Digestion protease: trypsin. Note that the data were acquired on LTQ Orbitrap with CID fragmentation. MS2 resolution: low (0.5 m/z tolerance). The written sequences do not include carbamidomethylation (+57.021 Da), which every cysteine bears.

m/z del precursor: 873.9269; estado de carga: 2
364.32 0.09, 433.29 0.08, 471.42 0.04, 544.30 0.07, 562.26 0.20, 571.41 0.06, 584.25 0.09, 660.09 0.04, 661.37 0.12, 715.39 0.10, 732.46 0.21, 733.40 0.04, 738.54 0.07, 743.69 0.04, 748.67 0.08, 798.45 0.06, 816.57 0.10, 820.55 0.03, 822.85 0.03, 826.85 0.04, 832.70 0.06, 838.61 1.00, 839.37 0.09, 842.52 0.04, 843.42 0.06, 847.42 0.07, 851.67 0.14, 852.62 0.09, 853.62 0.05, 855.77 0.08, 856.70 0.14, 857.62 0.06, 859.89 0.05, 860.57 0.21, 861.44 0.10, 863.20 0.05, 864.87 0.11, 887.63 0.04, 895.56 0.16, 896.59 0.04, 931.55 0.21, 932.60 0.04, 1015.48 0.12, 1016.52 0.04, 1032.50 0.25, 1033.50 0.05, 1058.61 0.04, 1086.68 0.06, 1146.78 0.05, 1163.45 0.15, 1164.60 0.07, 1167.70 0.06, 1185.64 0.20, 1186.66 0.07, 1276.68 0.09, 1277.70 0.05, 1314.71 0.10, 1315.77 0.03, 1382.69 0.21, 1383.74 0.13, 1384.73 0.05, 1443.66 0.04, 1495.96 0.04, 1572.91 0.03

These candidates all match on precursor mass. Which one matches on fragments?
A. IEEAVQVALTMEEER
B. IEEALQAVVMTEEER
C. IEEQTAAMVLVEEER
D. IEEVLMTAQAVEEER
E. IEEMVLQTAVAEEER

D; IEEVLMTAQAVEEER. The b and y ion matches total 6 for A, 6 for B, 10 for C, 20 for D and 11 for E.

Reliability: 90%
Fragment assignments: y3 +EER (433.29); y4 +E (562.26); y5 +V (661.37); y6 +A (732.46); y7 +Q (860.57); y8 +A (931.55); y9 +T (1032.50); y10 +M (1163.45); y11 +L (1276.68); b4 (471.42); b5 +L (584.25); b6 +M (715.39); b7 +T (816.57); b8 +A (887.63); b10 +QA (1086.68); b11 +V (1185.64); b12 +E (1314.71); b13 +E (1443.66); b14 +E (1572.91); y4-H2O (544.30); y7-H2O (842.52); y7-NH3 (843.42); b7-H2O (798.45); b11-H2O (1167.70); a10 (1058.61); b9 or y9-NH3 (1015.48); parent-H2O++ (864.87); y6 isotope (733.40); y7 isotope (861.44); y8 isotope (932.60); y9 isotope (1033.50); y10 isotope (1164.60); b11 isotope (1186.66); y11 isotope (1277.70); b12 isotope (1315.77)